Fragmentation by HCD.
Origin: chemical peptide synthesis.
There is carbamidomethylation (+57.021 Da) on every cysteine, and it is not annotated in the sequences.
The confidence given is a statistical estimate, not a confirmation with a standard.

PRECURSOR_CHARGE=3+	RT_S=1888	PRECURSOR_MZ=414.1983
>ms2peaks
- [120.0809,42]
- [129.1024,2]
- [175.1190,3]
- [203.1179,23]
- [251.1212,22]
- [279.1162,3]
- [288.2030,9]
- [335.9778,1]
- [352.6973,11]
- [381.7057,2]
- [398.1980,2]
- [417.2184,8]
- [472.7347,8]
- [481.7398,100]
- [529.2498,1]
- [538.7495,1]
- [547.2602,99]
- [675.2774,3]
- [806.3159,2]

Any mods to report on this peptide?
None to report.

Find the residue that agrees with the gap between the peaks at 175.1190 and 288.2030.
Here the gap is 113.0840, a match for leucine or isoleucine (L/I) with its residue mass of 113.0841.

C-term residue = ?
Arginine, R.

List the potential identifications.
FMEEMRELR (high, 99%)

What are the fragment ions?
y1 = 175.1190, y2 = 288.2030, y5++ = 352.6973, y6++ = 417.2184, y7++ = 481.7398, y8++ = 547.2602, b2 = 279.1162, y7-H2O++ = 472.7347, y8-NH3++ = 538.7495, a2 = 251.1212, immonium F = 120.0809

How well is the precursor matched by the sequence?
-0.8 ppm, based on a calculated m/z of 414.1986.